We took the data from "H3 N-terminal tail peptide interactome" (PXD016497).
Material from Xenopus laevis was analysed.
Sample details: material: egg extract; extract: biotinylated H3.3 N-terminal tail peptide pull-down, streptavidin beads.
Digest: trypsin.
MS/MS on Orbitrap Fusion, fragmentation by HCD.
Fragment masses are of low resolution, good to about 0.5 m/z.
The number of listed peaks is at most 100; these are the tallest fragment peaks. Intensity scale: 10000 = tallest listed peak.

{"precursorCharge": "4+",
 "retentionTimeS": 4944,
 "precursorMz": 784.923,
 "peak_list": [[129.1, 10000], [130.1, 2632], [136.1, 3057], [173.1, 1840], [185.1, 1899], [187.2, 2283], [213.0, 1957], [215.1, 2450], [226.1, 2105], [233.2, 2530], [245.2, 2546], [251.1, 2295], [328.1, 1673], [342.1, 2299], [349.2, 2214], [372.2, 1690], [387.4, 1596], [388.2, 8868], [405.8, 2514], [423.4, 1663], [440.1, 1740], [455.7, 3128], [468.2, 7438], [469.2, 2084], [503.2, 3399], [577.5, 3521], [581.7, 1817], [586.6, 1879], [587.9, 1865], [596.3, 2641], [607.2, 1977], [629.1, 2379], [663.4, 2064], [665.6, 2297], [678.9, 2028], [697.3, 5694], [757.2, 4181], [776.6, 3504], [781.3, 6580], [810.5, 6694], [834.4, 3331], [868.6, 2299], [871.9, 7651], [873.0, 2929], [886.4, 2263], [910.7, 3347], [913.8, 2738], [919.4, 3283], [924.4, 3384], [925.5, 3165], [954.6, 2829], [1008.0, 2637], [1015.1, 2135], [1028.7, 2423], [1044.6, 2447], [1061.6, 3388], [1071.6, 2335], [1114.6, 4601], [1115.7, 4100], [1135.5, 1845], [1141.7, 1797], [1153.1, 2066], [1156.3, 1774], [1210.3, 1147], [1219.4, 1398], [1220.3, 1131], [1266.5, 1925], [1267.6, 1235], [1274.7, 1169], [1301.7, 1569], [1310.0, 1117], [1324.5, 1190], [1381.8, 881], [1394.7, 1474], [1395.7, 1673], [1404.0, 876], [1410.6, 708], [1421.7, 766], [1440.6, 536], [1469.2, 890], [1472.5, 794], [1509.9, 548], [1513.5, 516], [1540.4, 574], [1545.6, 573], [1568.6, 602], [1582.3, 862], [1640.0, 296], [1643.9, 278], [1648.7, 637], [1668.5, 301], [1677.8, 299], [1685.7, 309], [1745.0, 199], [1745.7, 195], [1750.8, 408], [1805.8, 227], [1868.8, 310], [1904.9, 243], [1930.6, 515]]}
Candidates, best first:
* IGILHENFQTLKPEDTFEDVITKPPVR: 0.99
Monoisotopic mass: 3135.6605 Da | Explained intensity: 31% | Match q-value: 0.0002 | Species: Xenopus laevis | Stretches of unproven order: I1-E6, N7-F8, Q9-L11, P13-T16, F17-D19, P24-R27
Peak labels: 349.2 (y6++), 405.8 (y7++), 455.7 (y8++), 468.2 (y4), 469.2 (y4 isotope), 577.5 (b10++ or y10++), 581.7 (y15+++), 596.3 (y5), 663.4 (b6), 697.3 (y6), 776.6 (b20+++), 810.5 (y7), 868.6 (b15++ or y22+++), 871.9 (y15++), 919.4 (b16++), 924.4 (b8), 1114.6 (b19++), 1266.5 (b11), 1267.6 (b11 isotope), 1394.7 (b12)